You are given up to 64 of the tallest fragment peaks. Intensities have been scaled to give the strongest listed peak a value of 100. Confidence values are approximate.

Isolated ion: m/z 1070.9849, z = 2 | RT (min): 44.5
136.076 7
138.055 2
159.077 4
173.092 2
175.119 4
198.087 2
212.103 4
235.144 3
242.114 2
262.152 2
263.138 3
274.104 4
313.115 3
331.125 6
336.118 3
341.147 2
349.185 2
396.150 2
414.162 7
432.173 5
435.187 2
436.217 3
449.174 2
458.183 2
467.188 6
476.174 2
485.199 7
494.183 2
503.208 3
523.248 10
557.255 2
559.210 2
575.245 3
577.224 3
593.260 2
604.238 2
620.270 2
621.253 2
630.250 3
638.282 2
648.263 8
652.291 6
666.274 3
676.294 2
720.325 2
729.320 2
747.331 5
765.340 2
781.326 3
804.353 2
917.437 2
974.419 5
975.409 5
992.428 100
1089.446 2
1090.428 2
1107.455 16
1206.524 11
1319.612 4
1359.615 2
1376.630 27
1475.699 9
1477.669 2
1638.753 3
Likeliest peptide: ATGTGDYVGLVDPNEESSSSR (prob. 99%)
Mods: none | Chemical formula: C87H137N25O38 | Theoretical neutral mass: 2139.9556 Da | Share of listed intensity explained: 82% | Bond coverage: 15 of 20 | Measured neutral mass: 2139.955 Da | Order not fixed by the main ion series: A1-T2, G3-D6, P13-N14
Assigned peaks: 175.119 is y1+, 262.152 is y2+, 349.185 is y3+, 436.217 is y4+, 523.248 is y5+, 652.291 is y6+, 781.326 is y7+, 992.428 is y9+, 1107.455 is y10+, 1206.524 is y11+, 1319.612 is y12+, 1376.630 is y13+, 1475.699 is y14+, 1638.753 is y15+, 173.092 is b2+, 503.208 is b6+, 666.274 is b7+, 765.340 is b8+, 974.419 is y9-H2O+, 975.409 is y9-NH3+, 1089.446 is y10-H2O+, 1090.428 is y10-NH3+, 1359.615 is y13-NH3+, 212.103 is b3-H2O+, 485.199 is b6-H2O+, 648.263 is b7-H2O+, 747.331 is b8-H2O+, 804.353 is b9-H2O+, 917.437 is b10-H2O+, 638.282 is a7+, 159.077 is int(TG), 235.144 is int(YV-CO), 263.138 is int(YV), 274.104 is int(TGD), 331.125 is int(GTGD), 336.118 is int(GDY), 341.147 is int(PNE), 435.187 is int(GDYV), 136.076 is imm Y

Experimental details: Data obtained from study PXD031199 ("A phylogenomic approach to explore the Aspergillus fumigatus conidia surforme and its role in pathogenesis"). Recorded for this sample: material: conidial surface peptides (trypsin shaving); medium: potato dextrose agar. Cleavage enzyme: trypsin. The instrument was Q Exactive HF.